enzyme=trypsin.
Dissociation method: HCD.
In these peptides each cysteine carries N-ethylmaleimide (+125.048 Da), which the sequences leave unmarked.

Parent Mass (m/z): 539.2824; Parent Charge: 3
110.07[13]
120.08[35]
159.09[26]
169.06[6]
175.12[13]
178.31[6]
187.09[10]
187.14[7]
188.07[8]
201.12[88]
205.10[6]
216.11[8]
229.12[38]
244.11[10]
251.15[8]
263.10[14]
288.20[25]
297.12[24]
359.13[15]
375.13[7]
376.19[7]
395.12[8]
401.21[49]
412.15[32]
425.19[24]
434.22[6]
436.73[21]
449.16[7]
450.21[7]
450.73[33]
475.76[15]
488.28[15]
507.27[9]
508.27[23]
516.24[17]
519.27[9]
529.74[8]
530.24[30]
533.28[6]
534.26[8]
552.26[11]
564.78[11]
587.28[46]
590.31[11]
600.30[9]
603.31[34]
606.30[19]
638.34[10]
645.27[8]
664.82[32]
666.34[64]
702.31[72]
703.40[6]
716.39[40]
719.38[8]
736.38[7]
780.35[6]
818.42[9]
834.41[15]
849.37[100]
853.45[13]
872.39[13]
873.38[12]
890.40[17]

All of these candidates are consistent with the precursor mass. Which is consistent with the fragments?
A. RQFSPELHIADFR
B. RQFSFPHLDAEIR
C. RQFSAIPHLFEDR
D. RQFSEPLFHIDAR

Option B: RQFSFPHLDAEIR. Counting the matched b and y ions gives 4 for A, 14 for B, 5 for C and 3 for D.

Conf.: 99%
Fragment matches: 110.07 -> imm(H); 120.08 -> imm(F); 175.12 -> y1; 288.20 -> y2; 450.73 -> b7^2; 475.76 -> y8^2; 488.28 -> y4; 507.27 -> b8^2; 519.27 -> b4; 533.28 -> prec-H2O^3; 564.78 -> b9^2; 600.30 -> b10^2; 603.31 -> y5; 638.34 -> a5; 664.82 -> b11^2; 666.34 -> b5; 716.39 -> y6; 853.45 -> y7
Likely interfering peptide: DLFDADPER [z=2] - 229.12 -> b2; 376.19 -> b3; 401.21 -> y3; 516.24 -> y4; 587.28 -> y5; 702.31 -> y6; 849.37 -> y7